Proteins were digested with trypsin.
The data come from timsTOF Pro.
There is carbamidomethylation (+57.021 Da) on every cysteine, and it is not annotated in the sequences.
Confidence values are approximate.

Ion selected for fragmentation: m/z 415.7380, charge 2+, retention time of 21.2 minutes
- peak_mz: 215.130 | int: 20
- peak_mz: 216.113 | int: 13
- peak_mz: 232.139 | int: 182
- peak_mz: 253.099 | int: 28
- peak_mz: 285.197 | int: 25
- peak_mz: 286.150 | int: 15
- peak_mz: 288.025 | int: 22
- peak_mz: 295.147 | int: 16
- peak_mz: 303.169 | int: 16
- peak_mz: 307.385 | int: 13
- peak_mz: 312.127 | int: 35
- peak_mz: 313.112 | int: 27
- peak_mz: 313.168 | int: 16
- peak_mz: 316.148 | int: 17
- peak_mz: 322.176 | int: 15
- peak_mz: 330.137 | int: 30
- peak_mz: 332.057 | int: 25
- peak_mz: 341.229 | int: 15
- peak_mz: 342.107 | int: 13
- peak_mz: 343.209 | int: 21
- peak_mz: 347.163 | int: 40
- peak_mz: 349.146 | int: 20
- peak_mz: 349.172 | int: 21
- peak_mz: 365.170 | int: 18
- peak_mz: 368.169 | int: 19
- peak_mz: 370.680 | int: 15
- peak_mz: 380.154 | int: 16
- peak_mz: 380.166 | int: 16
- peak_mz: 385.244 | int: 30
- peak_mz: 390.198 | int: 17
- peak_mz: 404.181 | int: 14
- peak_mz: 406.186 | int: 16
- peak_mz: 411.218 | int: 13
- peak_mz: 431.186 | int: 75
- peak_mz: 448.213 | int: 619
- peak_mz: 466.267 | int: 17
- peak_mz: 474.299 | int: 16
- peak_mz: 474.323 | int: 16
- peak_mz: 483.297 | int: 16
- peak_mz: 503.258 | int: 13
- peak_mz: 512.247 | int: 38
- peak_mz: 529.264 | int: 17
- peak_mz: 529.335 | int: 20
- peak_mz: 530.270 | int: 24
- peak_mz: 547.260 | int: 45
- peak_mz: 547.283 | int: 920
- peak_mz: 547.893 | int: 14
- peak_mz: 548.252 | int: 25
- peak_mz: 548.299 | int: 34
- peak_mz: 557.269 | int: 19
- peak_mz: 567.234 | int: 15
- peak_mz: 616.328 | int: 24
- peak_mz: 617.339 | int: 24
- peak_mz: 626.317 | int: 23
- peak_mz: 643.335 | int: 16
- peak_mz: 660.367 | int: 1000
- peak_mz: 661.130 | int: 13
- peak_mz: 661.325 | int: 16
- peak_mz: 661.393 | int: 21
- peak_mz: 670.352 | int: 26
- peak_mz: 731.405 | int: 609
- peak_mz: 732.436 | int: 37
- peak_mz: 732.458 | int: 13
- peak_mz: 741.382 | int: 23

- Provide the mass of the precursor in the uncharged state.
  Evaluating 2 × (m/z − 1.00728) gives 829.461 Da.

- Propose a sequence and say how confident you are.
  VALVTDGR
Match probability: 99%
Competing matches: -

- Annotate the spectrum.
  m/z 660.37: y6
m/z 547.28: y5
m/z 448.21: y4
m/z 731.41: y7
m/z 232.14: y2
m/z 431.19: y4-NH3
m/z 347.16: y3
m/z 385.24: int. ALVT
m/z 330.14: y3-NH3
m/z 316.15: int. VTD
m/z 529.26: y5-H2O
m/z 643.34: y6-NH3
m/z 322.18: y6-NH3++

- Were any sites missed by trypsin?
  The peptide contains none.

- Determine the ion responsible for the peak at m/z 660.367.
  The signal at m/z 660.367 corresponds to y6, namely the last 6 residues (LVTDGR), charge 1+.